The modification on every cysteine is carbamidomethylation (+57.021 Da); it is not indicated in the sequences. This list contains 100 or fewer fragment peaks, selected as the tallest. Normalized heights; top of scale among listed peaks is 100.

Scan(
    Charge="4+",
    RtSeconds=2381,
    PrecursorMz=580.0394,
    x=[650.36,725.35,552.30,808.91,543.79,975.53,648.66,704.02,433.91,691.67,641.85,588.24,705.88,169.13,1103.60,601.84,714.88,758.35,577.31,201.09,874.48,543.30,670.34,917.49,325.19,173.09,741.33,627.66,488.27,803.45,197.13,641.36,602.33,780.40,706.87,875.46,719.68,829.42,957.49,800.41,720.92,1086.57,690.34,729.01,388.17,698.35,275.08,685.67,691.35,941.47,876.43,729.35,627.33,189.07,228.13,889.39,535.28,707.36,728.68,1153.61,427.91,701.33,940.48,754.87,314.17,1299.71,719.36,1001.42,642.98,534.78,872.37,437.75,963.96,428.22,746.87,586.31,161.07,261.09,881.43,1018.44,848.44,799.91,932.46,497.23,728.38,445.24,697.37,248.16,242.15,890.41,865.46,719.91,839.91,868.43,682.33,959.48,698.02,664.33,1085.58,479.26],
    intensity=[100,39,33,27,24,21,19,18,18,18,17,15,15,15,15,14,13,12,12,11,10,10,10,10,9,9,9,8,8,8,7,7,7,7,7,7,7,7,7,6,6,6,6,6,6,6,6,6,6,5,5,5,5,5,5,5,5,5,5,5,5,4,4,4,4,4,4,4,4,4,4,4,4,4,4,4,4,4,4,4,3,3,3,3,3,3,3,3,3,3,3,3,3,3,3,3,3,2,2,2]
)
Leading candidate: AELNCLGMEPVQTANSRNGKK - confident, 99%
Explained intensity: 62% | Source protein: Chromodomain-helicase-DNA-binding protein 8 (CHD8, Q9HCK8) | Residues: 2374-2394 | Protein's organism: Homo sapiens | Residues whose order the peaks leave open: A1-E2, N15-K21
Marked peaks:
161.07,internal GM-CO
169.13,internal PV-CO
173.09,a2
189.07,internal GM
197.13,internal PV
201.09,b2
228.13,internal LN
261.09,internal ME
275.08,internal NC
314.17,b3
325.19,internal PVQ
388.17,internal LNC
428.22,b4
433.91,y12^3
437.75,y8^2
488.27,y9^2
543.30,y10-H2O^2
543.79,y10-NH3^2
552.30,y10^2
577.31,y16^3
588.24,b5
601.84,y11^2
641.36,y12-H2O^2
641.85,y12-NH3^2
650.36,y12^2
701.33,b6
705.88,y13-H2O^2
714.88,y13^2
741.33,b7-NH3
758.35,b7
780.40,y14^2
799.91,y15-H2O^2
800.41,y15-NH3^2
803.45,y7
808.91,y15^2
865.46,y16^2
872.37,b8-NH3
874.48,y8
889.39,b8
975.53,y9
1001.42,b9-NH3
1018.44,b9
1085.58,y10-H2O
1086.57,y10-NH3
1103.60,y10
1299.71,y12

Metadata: Derived from Homo sapiens. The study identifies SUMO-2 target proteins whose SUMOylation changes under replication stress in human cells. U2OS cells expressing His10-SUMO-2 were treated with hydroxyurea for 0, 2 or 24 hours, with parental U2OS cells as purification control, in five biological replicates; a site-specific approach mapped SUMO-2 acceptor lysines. Conditions of this sample: strain: U2OS; treatment: hydroxyurea; time: 24 h; extract: His10-SUMO-2 conjugate purification (denaturing). Cleaved with trypsin. These are HCD spectra.